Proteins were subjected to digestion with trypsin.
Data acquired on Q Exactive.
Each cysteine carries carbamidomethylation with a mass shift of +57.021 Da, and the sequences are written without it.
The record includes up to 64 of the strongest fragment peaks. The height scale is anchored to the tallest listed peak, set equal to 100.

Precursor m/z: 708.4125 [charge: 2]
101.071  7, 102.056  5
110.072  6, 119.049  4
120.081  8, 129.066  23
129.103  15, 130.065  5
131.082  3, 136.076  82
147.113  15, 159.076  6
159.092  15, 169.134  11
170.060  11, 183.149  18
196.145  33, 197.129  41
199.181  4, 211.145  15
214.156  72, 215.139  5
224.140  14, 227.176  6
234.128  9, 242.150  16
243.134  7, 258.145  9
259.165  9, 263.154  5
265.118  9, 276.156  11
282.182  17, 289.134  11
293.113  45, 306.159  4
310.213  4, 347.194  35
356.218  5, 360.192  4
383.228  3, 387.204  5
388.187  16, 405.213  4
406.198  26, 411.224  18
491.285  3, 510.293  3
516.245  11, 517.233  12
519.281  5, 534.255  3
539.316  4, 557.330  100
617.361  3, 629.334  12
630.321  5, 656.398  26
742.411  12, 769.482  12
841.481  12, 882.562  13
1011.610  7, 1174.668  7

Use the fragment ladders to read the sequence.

The 2+ precursor ion, m/z 708.4125, has neutral mass 1414.810 Da.

y ladder (C-terminus first), start = water + proton (19.018):
y1 147.113: +128.095 = K
y2 276.156: +129.043 = E
y3 347.194: +71.038 = A
y5 557.330: +210.136 = a mass that would fit L/I + P
y6 656.398: +99.068 = V
y7 769.482: +113.084 = L/I
y8 882.562: +113.080 = L/I
y9 1011.610: +129.048 = E
y10 1174.668: +163.058 = Y
MH+ - last y ion: 241.15 = a mass that would fit L/I + Q

Take a proton (1.007) as the start and read the b series from the N-terminus:
b2 242.150: +241.143 = a mass that would fit L/I + Q
b3 405.213: +163.063 = Y
b4 534.255: +129.042 = E

Together the steps give {241.143}YELLV{210.136}AEK, with each open stretch written as its mass. Mass does not tell L from I, so L stands for either.

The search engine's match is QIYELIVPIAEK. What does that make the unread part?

- QI: calculated 241.143, observed 241.143
- PI: calculated 210.137, observed 210.136
The peptide's calculated mass is 1414.807 Da.

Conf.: very strong
Fragment annotation: a1 101.07; immonium E 102.06; y1-H2O 129.10; immonium Y 136.08; y1 147.11; VP-CO internal 169.13; PI-CO internal 183.15; VP internal 197.13; LI-CO internal 199.18; PI internal 211.15; a2 214.16; EL-CO internal 215.14; b2-H2O 224.14; LI internal 227.18; b2 242.15; EL internal 243.13; y2-H2O 258.15; YE-CO internal 265.12; y2 276.16; PIA internal 282.18; YE internal 293.11; IVP internal 310.21; y3 347.19; ELI internal 356.22; b3-H2O 387.20; b3-NH3 388.19; b3 405.21; IYE internal 406.20; PIAE internal 411.22; b4-H2O 516.25; b4-NH3 517.23; IYEL internal 519.28; b4 534.26; y5-H2O 539.32; y5 557.33; b5-H2O 629.33; y6 656.40; b6-H2O 742.41; y7 769.48; b7-H2O 841.48; y8 882.56; y9 1011.61; y10 1174.67